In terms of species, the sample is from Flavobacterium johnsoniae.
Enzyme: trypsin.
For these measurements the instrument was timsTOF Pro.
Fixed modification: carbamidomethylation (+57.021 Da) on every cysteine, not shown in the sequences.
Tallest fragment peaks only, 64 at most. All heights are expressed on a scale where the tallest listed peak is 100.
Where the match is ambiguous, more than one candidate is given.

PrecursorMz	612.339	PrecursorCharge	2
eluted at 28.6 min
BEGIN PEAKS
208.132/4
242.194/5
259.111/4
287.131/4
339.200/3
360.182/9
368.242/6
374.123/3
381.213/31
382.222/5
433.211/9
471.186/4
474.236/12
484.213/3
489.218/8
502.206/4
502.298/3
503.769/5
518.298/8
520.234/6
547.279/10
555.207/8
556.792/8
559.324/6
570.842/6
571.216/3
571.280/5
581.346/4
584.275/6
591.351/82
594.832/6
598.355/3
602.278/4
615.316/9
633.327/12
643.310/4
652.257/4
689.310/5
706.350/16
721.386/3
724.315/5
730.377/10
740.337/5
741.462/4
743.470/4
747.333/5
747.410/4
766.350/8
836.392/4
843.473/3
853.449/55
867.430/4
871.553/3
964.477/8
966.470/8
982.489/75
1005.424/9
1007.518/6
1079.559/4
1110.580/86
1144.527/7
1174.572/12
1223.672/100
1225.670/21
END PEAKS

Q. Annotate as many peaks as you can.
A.
381.213,y3 +YAK
591.351,y5 +PI
853.449,y7 +FD
982.489,y8 +E
1110.580,y9 +K
518.298,b4
633.327,b5 +D
730.377,b6 +P
843.473,b7 +I
503.769,b8 2+ +Y
964.477,y8-H2O
547.279,y9-NH3 2+
615.316,b5-H2O
1223.672,prec

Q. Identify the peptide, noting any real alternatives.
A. LKEFDPIYAK - 99%

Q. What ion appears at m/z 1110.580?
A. m/z 1110.580 is labelled y9, which refers to the last 9 residues (KEFDPIYAK), charge 1+.